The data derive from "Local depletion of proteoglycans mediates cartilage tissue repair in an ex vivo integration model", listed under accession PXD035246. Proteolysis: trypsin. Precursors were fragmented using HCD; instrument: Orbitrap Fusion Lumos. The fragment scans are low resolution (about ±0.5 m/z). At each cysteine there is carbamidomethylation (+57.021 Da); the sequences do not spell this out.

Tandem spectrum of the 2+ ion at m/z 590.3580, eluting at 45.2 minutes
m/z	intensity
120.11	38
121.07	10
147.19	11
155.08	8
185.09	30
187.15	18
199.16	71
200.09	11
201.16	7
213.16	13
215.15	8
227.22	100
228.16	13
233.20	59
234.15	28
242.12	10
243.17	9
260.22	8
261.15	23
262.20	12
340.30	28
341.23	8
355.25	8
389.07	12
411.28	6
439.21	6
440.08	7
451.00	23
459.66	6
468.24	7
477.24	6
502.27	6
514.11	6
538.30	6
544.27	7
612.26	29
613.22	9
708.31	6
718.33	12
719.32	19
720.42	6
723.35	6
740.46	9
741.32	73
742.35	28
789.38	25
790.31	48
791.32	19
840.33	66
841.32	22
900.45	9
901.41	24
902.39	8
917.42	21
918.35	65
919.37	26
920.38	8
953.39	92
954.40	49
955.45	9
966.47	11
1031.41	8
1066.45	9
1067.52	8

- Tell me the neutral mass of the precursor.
  The expression (m/z − 1.00728) × 2 evaluates to 1178.701 Da.

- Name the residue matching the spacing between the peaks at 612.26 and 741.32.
  Here the gap is 129.06, a match for glutamate (E) with its residue mass of 129.04.

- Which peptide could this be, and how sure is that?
  LLLVEGSIAEK[+8.0142] (0.99)

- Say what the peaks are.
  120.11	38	?
121.07	10	?
147.19	11	?
155.08	8	y1
185.09	30	?
187.15	18	?
199.16	71	a2
200.09	11	?
201.16	7	?
213.16	13	?
215.15	8	?
227.22	100	b2
228.16	13	?
233.20	59	?
234.15	28	?
242.12	10	?
243.17	9	?
260.22	8	?
261.15	23	?
262.20	12	?
340.30	28	b3
341.23	8	?
355.25	8	y3
389.07	12	?
411.28	6	a4
439.21	6	b4
440.08	7	?
451.00	23	?
459.66	6	?
468.24	7	y4
477.24	6	y9^2
502.27	6	?
514.11	6	?
538.30	6	y5-NH3
544.27	7	?
612.26	29	y6
613.22	9	y6 13C
708.31	6	?
718.33	12	?
719.32	19	?
720.42	6	?
723.35	6	y7-H2O
740.46	9	?
741.32	73	y7
742.35	28	y7 13C
789.38	25	?
790.31	48	?
791.32	19	?
840.33	66	y8
841.32	22	y8 13C
900.45	9	?
901.41	24	?
902.39	8	?
917.42	21	?
918.35	65	?
919.37	26	?
920.38	8	?
953.39	92	y9
954.40	49	y9 13C
955.45	9	?
966.47	11	?
1031.41	8	?
1066.45	9	y10
1067.52	8	y10 13C

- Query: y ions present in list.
  y1, y3, y4, y6, y7, y8, y9 and y10.

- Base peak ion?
  At m/z 227.22 the ion is b2, which denotes the first 2 residues (LL), charge 1+.